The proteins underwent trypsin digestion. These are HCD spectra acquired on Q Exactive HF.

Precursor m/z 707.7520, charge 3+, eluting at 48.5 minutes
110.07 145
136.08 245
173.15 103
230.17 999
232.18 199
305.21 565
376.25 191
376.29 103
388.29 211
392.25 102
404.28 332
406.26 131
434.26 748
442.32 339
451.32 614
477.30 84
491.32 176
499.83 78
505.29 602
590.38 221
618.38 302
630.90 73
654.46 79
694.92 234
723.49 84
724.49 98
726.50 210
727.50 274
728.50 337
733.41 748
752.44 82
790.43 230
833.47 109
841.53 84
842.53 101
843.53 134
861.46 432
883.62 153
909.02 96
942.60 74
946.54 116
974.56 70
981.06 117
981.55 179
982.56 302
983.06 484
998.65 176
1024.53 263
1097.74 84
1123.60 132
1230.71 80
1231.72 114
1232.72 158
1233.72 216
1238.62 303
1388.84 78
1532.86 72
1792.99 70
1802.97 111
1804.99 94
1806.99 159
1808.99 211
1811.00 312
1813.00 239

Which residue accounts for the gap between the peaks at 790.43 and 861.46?
The observed gap, 71.03, agrees with the residue mass of alanine (A), 71.04.

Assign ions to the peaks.
Imm-Y = 136.08; tag ion = 305.21; a1 = 406.26; b1 = 434.26; y2 2+ = 442.32; y1 = 451.32; a2 = 477.30; y3-NH3 2+ = 491.32; y3 2+ = 499.83; b2 = 505.29; a3 = 590.38; b3 = 618.38; y5 2+ = 630.90; y7 2+ = 694.92; b4 = 733.41; y8 2+ = 752.44; b5 = 790.43; a6 = 833.47; b6 = 861.46; y2 = 883.62; y3 = 998.65; b7 = 1024.53; b8 = 1123.60; b9 = 1238.62; y7 = 1388.84

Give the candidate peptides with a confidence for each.
[TMTpro]-EAIDGAYVDK[TMTpro]K[TMTpro], confident

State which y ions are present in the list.
y1, y2, y3, y5, y7 and y8.

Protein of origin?
Small ribosomal subunit protein uS17z (RPS11A, P16181), residues 48 to 58.

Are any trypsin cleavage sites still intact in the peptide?
The number of missed sites is 1: after K10.

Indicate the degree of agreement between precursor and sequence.
Taking 707.7506 as the calculated m/z, the error equals +2.0 ppm.